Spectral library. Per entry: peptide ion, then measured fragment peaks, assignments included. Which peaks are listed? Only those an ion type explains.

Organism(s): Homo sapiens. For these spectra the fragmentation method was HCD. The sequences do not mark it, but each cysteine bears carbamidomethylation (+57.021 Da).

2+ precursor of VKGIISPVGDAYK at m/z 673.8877
129.102;999 <y(1)-H2O>
130.087;104 <y(1)-NH3>
136.076;43 <imm(Y)>
147.113;121 <y(1)>
201.124;18 <int. IS>
211.144;18 <b(2)-NH3>
228.171;158 <b(2)>
284.197;54 <int. GII>
285.192;43 <b(3)>
299.208;99 <int. KGI>
310.177;55 <y(2)>
369.177;111 <int. PVGD>
370.282;84 <a(4)>
371.229;19 <int. GIIS>
381.211;124 <y(3)>
398.276;71 <b(4)>
412.291;65 <int. KGII>
496.241;20 <y(4)>
511.361;59 <b(5)>
553.261;159 <y(5)>
598.395;25 <b(6)>
624.352;117 <y(12) 2+>
652.328;21 <y(6)>
731.372;20 <y(7)-H2O>
749.382;345 <y(7)>
818.407;24 <y(8)-H2O>
836.414;421 <y(8)>
949.499;411 <y(9)>
1062.586;69 <y(10)>
1101.588;20 <y(11)-H2O>
1119.604;561 <y(11)>
Est. probability: 99%

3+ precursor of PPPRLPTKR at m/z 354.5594
158.094;10 <y(1)-NH3>
175.121;173 <y(1)>
195.115;23 <b(2)>
322.209;113 <y(8) 3+>
351.220;11 <int. PPR>
385.758;23 <y(6) 2+>
425.769;59 <y(7)-NH3 2+>
434.284;403 <y(7) 2+>
473.803;41 <y(8)-H2O 2+>
474.301;120 <y(8)-NH3 2+>
482.811;999 <y(8) 2+>
501.320;38 <y(4)>
614.403;44 <y(5)>
693.447;28 <int. PRLPTK>
850.538;24 <y(7)-NH3>
Est. probability: 99%

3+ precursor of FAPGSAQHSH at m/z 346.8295
110.072;227 <imm(H)>
120.081;999 <imm(F)>
127.087;51 <int. PG-CO>
145.061;18 <int. GS>
155.082;95 <int. PG>
156.077;190 <y(1)>
191.118;354 <a(2)>
219.113;92 <b(2)>
224.104;17 <int. PGS-H2O>
225.098;87 <y(2)-H2O>
242.113;42 <int. PGS>
243.109;110 <y(2)>
274.128;167 <y(8) 3+>
290.136;26 <y(5) 2+>
313.151;28 <int. APGS>
324.646;19 <y(6)-H2O 2+>
333.650;43 <y(6) 2+>
353.156;51 <y(7)-H2O 2+>
362.161;125 <y(7) 2+>
380.168;64 <y(3)>
401.684;58 <y(8)-H2O 2+>
410.688;179 <y(8) 2+>
424.193;30 <int. SAQH>
441.210;25 <int. PGSAQ>
491.202;28 <y(4)-NH3>
578.267;15 <int. PGSAQH>
579.269;49 <y(5)>
648.286;28 <y(6)-H2O>
666.297;49 <y(6)>
705.306;39 <y(7)-H2O>
723.317;145 <y(7)>
Est. probability: 99%

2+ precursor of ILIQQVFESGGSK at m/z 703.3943
120.082;136 <imm(F)>
129.104;93 <y(1)-H2O>
130.088;52 <y(1)-NH3>
147.114;98 <y(1)>
199.183;744 <a(2)>
227.178;999 <b(2)>
234.147;58 <y(2)>
242.152;300 <int. IQ>
257.128;62 <int. QQ>
340.264;82 <b(3)>
348.192;101 <y(4)>
355.236;81 <int. LIQ>
356.173;169 <y(7) 2+>
370.213;124 <int. IQQ>
435.224;305 <y(5)>
524.762;245 <y(10)-H2O 2+>
533.769;52 <y(10) 2+>
564.268;199 <y(6)>
590.311;57 <y(11) 2+>
711.337;682 <y(7)>
810.407;551 <y(8)>
920.457;69 <y(9)-H2O>
921.439;248 <y(9)-NH3>
938.467;621 <y(9)>
1048.518;72 <y(10)-H2O>
1049.503;387 <y(10)-NH3>
1066.526;515 <y(10)>
1179.615;455 <y(11)>
1292.698;62 <y(12)>
Est. probability: 99%